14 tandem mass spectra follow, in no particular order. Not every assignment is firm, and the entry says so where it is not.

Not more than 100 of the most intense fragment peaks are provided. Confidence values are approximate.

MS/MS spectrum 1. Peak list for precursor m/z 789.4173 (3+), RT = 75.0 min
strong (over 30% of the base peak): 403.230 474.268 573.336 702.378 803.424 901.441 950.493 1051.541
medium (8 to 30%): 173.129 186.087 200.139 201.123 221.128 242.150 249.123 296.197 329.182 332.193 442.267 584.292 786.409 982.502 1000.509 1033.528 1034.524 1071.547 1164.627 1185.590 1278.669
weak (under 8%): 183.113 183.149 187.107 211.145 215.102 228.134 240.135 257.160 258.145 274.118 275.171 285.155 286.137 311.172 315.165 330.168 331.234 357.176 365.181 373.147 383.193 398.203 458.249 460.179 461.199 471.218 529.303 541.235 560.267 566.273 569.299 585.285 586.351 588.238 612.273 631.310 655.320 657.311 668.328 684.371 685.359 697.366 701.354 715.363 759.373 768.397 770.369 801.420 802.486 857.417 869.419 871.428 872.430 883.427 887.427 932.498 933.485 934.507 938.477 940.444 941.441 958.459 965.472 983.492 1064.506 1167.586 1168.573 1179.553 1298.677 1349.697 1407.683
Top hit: LSLQSWSDVANLTFTEVAAGQK as its M+1 isotope
Chance of being right: 90%
Elemental formula: C105H165N27O35
Labelled peaks: 275.171 -> y2, 332.193 -> y3, 403.230 -> y4, 474.268 -> y5, 573.336 -> y6, 702.378 -> y7, 803.424 -> y8, 950.493 -> y9, 1051.541 -> y10, 1164.627 -> y11, 1278.669 -> y12, 1349.697 -> y13, 201.123 -> b2, 442.267 -> b4, 529.303 -> b5, 257.160 -> y2-H2O, 258.145 -> y2-NH3, 315.165 -> y3-NH3, 684.371 -> y7-H2O, 1033.528 -> y10-H2O, 1034.524 -> y10-NH3, 183.113 -> b2-H2O, 296.197 -> b3-H2O, 697.366 -> b6-H2O, 173.129 -> a2, 186.087 -> int(AN), 187.107 -> int(DV-CO), 200.139 -> int(NL-CO), 215.102 -> int(DV), 221.128 -> int(TF-CO), 228.134 -> int(NL), 242.150 -> int(LQ), 249.123 -> int(TF), 274.118 -> int(SW), 285.155 -> int(VAN), 286.137 -> int(DVA), 311.172 -> int(SLQ-H2O), 329.182 -> int(SLQ), 330.168 -> int(TEV)

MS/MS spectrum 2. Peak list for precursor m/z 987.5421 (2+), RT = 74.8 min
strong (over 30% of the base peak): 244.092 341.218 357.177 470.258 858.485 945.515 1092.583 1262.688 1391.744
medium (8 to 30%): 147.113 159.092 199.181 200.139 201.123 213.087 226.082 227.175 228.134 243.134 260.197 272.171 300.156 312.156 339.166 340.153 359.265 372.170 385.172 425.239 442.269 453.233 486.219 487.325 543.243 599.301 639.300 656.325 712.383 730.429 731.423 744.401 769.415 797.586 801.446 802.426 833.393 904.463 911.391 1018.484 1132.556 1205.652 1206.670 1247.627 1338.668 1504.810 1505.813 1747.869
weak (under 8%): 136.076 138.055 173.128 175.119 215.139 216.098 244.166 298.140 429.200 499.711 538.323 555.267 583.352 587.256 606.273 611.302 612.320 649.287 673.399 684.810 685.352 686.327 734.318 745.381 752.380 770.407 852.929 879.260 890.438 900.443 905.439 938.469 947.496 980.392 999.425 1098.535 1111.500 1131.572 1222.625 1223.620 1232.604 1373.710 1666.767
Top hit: no peptide assigned

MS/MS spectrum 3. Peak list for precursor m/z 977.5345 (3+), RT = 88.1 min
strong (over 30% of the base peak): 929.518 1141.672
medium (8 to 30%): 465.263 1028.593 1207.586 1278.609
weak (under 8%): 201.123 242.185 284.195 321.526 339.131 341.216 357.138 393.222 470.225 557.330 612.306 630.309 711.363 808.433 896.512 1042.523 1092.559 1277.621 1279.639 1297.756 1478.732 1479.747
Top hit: DASTIAAVIIEPFSGSAGVIVPPVGYLQR as its M+3 isotope
Chance of being right: 60%
Labelled peaks: 929.518 -> y8, 465.263 -> y8²⁺, 1028.593 -> y9, 1141.672 -> y10, 1297.756 -> y12, 630.309 -> b7, 357.138 -> b4-H2O, 470.225 -> b5-H2O, 711.363 -> b8-H2O, 284.195 -> int(AVI), 341.216 -> int(AGVI)

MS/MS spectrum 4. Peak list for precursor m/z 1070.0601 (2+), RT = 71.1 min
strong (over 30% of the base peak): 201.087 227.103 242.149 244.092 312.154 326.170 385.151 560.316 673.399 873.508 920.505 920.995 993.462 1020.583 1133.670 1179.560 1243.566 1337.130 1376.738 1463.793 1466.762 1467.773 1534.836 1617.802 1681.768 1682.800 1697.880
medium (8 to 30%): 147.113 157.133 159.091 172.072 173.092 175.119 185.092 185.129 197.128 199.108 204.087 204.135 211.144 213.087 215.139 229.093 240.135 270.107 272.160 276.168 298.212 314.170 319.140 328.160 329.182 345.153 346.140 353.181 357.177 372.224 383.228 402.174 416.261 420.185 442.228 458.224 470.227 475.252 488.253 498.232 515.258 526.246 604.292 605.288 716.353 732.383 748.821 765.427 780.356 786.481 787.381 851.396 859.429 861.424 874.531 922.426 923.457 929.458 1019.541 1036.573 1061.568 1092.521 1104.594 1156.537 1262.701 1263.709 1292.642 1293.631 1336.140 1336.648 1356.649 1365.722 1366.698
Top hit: AELQYASNELFSLIGS(fo)GAIK
Chance of being right: 80%
Labelled peaks: 147.113 -> y1, 673.399 -> y7, 786.481 -> y8, 873.508 -> y9, 1020.583 -> y10, 1133.670 -> y11, 1262.701 -> y12, 1376.738 -> y13, 1463.793 -> y14, 732.383 -> y14²⁺, 1534.836 -> y15, 1697.880 -> y16, 201.087 -> b2, 314.170 -> b3, 442.228 -> b4, 605.288 -> b5, 173.092 -> a2, 242.149 -> int(GAI), 244.092 -> int(S(fo)GA), 357.177 -> int(NEL), 1263.709 -> y12 M+1

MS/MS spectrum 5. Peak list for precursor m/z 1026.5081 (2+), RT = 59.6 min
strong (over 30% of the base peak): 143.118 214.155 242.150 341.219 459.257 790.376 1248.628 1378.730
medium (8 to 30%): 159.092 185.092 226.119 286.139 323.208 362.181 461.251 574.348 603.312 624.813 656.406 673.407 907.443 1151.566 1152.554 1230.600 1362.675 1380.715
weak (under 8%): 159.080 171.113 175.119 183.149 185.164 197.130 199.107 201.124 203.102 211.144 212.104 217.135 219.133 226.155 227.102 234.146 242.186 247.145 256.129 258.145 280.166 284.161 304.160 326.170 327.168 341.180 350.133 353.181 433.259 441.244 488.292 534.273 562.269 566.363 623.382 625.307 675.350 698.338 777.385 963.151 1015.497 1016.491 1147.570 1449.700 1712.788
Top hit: (cam)-IAVFDSNPPFGYIDPQSK
Chance of being right: 90%
Elemental formula: C95H138N22O29
Labelled peaks: 234.146 -> y2, 459.257 -> y4, 907.443 -> y8, 1151.566 -> y10, 1248.628 -> y11, 624.813 -> y11²⁺, 1362.675 -> y12, 1449.700 -> y13, 171.113 -> b1, 242.150 -> b2, 341.219 -> b3, 488.292 -> b4, 603.312 -> b5, 441.244 -> y4-H2O, 1230.600 -> y11-H2O, 323.208 -> b3-H2O, 143.118 -> a1, 214.155 -> a2, 212.104 -> int(NP), 226.119 -> int(PQ), 247.145 -> int(VF), 326.170 -> int(IDP), 350.133 -> int(FDS), 562.269 -> int(PPFGY), 675.350 -> int(PPFGYI)

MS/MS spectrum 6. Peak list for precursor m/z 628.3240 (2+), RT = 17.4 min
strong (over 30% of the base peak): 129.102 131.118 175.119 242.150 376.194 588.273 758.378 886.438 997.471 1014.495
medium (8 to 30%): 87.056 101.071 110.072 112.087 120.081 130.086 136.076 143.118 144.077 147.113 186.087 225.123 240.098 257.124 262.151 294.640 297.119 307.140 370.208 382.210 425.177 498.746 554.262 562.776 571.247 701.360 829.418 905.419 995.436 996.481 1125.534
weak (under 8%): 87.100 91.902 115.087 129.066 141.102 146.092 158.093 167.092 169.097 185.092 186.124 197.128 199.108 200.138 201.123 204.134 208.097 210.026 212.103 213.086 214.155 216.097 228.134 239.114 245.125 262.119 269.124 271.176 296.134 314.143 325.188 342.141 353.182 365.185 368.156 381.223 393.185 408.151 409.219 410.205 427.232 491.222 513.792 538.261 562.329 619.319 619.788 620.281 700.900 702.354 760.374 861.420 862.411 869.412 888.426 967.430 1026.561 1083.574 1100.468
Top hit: unknown

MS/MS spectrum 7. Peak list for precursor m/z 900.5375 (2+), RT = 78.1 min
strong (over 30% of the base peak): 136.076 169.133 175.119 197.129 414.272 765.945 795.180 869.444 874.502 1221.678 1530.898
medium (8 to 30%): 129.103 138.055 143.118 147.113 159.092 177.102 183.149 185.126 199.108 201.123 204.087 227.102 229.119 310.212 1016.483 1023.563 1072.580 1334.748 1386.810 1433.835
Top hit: LGVPVISLFPVIEPGLK with a sodium ion in place of a proton (+21.982 Da) (unlocalised)
Chance of being right: 40%
Labelled peaks: 147.113 -> y1, 414.272 -> y4, 874.502 -> y8, 1221.678 -> y11, 1334.748 -> y12, 1433.835 -> y13, 1530.898 -> y14, 765.945 -> y14²⁺, 1386.810 -> b13, 129.103 -> y1-H2O, 143.118 -> a2, 169.133 -> int(VP-CO), 197.129 -> int(VP), 201.123 -> int(IS), 310.212 -> int(PVI)

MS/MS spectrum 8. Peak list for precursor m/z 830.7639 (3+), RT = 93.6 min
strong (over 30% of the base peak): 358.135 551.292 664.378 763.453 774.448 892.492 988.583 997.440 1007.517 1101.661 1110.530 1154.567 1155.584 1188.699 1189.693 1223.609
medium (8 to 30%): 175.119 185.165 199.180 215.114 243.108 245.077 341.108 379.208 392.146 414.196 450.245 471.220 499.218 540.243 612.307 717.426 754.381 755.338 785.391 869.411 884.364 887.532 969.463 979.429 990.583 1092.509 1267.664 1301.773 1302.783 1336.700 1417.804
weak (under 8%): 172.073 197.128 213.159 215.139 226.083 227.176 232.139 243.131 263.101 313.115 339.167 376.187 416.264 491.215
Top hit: EIC(cam)TQHN(deam)ILLIFDEVITAFGR
Chance of being right: 80%
Runners-up: EIC(cam)TQ(deam)HNILLIFDEVITAFGR, probability 20%
Labelled peaks for the leading candidate: 175.119 -> y1, 232.139 -> y2, 379.208 -> y3, 450.245 -> y4, 551.292 -> y5, 664.378 -> y6, 763.453 -> y7, 892.492 -> y8, 1007.517 -> y9, 1154.567 -> y10, 1267.664 -> y11, 243.131 -> b2, 884.364 -> b7, 997.440 -> b8, 499.218 -> b8²⁺, 1110.530 -> b9, 1223.609 -> b10, 612.307 -> b10²⁺, 1336.700 -> b11, 215.114 -> y2-NH3, 979.429 -> b8-H2O, 1092.509 -> b9-H2O, 215.139 -> a2, 185.165 -> int(VI-CO), 199.180 -> int(IL-CO), 213.159 -> int(VI), 227.176 -> int(IL), 245.077 -> int(DE), 263.101 -> int(FD), 376.187 -> int(IFD), 392.146 -> int(FDE), 491.215 -> int(FDEV)

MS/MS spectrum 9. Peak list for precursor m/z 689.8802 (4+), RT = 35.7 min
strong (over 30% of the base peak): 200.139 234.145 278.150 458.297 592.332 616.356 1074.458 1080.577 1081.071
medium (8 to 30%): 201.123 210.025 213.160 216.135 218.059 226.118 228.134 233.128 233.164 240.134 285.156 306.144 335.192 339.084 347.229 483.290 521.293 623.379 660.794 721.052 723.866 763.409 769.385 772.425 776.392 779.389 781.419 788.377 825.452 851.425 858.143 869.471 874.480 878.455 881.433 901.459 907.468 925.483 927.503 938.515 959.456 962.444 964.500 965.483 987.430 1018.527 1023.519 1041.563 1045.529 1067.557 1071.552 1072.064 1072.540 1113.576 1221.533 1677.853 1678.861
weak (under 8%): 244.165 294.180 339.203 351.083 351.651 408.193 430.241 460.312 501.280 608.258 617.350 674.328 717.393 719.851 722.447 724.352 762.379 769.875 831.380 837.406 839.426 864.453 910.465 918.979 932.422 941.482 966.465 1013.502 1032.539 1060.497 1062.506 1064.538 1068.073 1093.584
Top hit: none found

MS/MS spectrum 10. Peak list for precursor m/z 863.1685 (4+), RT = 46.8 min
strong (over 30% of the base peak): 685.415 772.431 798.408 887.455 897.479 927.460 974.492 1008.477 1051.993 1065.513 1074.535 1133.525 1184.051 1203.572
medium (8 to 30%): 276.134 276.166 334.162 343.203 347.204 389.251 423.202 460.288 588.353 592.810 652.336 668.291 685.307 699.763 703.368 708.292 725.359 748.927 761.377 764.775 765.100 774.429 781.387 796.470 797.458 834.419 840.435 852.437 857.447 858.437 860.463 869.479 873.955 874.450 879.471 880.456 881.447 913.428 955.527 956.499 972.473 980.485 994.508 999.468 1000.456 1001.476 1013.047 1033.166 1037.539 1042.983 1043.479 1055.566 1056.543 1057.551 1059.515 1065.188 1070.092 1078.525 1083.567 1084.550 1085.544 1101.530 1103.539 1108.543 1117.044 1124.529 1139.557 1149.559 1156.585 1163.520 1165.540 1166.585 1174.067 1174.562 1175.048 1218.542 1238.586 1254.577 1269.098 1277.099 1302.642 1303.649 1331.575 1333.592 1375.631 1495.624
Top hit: QLGRDDIVWTYSGVRPLC(cam)DDESDSPQAVTR(me)
Chance of being right: 75%
Labelled peaks: 389.251 -> y3, 460.288 -> y4, 588.353 -> y5, 343.203 -> y6²⁺, 772.431 -> y7, 887.455 -> y8, 974.492 -> y9, 1103.539 -> y10, 1218.542 -> y11, 1333.592 -> y12, 1008.477 -> y18²⁺, 1051.993 -> y19²⁺, 1133.525 -> y20²⁺, 1184.051 -> y21²⁺, 1277.099 -> y22²⁺, 798.408 -> b7, 897.479 -> b8, 1083.567 -> b9, 592.810 -> b10²⁺, 873.955 -> b15²⁺, 1174.067 -> b20²⁺, 1238.586 -> b21²⁺, 999.468 -> y18-H2O²⁺, 1042.983 -> y19-H2O²⁺, 1043.479 -> y19-NH3²⁺, 1124.529 -> y20-H2O²⁺, 1175.048 -> y21-H2O²⁺, 668.291 -> b6-NH3, 334.162 -> b6-H2O²⁺, 781.387 -> b7-NH3, 879.471 -> b8-H2O, 880.456 -> b8-NH3, 1166.585 -> b10-H2O, 1165.540 -> b20-NH3²⁺, 869.479 -> a8, 1055.566 -> a9, 874.450 -> b15²⁺ M+1, 1174.562 -> b20²⁺ M+1

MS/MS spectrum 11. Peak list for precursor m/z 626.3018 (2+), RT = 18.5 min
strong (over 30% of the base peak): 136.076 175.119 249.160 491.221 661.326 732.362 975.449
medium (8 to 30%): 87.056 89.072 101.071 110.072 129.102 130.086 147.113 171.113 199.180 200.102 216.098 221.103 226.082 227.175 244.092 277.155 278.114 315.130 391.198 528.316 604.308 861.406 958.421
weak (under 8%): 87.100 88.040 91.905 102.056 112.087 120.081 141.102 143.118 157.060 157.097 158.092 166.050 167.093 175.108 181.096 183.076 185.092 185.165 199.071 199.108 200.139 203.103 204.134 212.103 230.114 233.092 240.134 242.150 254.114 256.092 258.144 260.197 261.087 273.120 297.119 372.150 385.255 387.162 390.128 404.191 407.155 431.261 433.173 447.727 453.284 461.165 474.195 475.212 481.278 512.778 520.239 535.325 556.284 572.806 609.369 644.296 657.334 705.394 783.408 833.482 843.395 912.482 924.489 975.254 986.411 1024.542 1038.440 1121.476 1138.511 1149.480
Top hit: unassigned

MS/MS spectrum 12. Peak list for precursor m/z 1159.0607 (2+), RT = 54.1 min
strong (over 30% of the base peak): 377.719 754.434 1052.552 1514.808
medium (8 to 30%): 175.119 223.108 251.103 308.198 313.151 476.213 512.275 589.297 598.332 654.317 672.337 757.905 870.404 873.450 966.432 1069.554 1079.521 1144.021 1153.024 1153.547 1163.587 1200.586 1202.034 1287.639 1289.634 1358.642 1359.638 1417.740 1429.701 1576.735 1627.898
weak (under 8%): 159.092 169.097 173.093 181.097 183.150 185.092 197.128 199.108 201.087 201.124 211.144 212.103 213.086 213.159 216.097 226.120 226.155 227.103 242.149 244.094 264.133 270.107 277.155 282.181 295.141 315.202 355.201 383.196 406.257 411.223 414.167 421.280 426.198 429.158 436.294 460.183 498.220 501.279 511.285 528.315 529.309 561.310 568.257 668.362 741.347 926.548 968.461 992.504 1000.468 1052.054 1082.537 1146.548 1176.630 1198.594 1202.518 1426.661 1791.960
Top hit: (cam)-VPDGLDSFAASSITC(cam)AGVTTYK
Chance of being right: 20%
Runners-up: VPD(cam)GLDSFAASSITC(cam)AGVTTYK, probability 15%
Labelled peaks for the leading candidate: 411.223 -> y3, 512.275 -> y4, 668.362 -> y6, 1000.468 -> y9, 1200.586 -> y11, 1287.639 -> y12, 1358.642 -> y13, 1429.701 -> y14, 426.198 -> b4, 654.317 -> b6, 741.347 -> b7, 870.404 -> b8-H2O, 226.155 -> a2, 1359.638 -> y13 M+1

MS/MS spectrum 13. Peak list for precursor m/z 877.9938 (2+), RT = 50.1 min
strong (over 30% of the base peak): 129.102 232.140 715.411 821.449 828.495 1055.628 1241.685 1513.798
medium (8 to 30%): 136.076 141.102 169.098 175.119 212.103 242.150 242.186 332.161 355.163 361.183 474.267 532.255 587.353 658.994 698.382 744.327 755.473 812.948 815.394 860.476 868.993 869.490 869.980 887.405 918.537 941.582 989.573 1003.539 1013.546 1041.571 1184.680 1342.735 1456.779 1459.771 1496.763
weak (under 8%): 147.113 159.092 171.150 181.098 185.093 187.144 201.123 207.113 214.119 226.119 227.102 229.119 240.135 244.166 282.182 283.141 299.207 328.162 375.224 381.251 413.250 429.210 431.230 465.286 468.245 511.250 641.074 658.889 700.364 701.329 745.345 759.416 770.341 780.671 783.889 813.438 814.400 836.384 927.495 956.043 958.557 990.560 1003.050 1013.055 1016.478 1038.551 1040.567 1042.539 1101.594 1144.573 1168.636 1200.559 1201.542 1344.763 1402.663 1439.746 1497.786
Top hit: unassigned

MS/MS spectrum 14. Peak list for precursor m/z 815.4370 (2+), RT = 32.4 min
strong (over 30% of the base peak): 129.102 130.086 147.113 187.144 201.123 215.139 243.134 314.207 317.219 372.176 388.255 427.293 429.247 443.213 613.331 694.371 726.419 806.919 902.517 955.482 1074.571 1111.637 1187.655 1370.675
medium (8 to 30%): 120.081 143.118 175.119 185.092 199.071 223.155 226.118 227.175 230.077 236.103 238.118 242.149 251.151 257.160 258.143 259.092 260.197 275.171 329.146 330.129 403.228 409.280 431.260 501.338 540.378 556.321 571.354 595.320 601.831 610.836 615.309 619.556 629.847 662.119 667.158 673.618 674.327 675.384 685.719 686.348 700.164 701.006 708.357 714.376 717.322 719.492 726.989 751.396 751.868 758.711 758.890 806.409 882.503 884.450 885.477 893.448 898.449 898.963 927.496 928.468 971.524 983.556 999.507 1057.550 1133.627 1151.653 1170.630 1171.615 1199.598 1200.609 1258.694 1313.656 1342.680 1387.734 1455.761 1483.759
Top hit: IEEALGS(fo)RAPFNGLK
Chance of being right: 85%
Elemental formula: C72H116N20O23
Labelled peaks: 147.113 -> y1, 260.197 -> y2, 317.219 -> y3, 431.260 -> y4, 675.384 -> y6, 902.517 -> y8, 1074.571 -> y10, 1187.655 -> y11, 1258.694 -> y12, 629.847 -> y12²⁺, 1387.734 -> y13, 694.371 -> y13²⁺, 758.890 -> y14²⁺, 243.134 -> b2, 372.176 -> b3, 443.213 -> b4, 884.450 -> b8, 955.482 -> b9, 1199.598 -> b11, 1313.656 -> b12, 1370.675 -> b13, 1483.759 -> b14, 129.102 -> y1-H2O, 130.086 -> y1-NH3, 1057.550 -> y10-NH3, 1170.630 -> y11-NH3, 215.139 -> a2, 927.496 -> a9, 1171.615 -> a11, 1342.680 -> a13, 1455.761 -> a14, 806.919 -> precursor-NH3²⁺, 242.149 -> int(ALG), 259.092 -> int(EE), 330.129 -> int(EEA), 120.081 -> imm F, 1200.609 -> b11 M+1

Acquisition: Protease for the digest: trypsin. The instrument in this experiment was Q Exactive HF; ions were fragmented by HCD.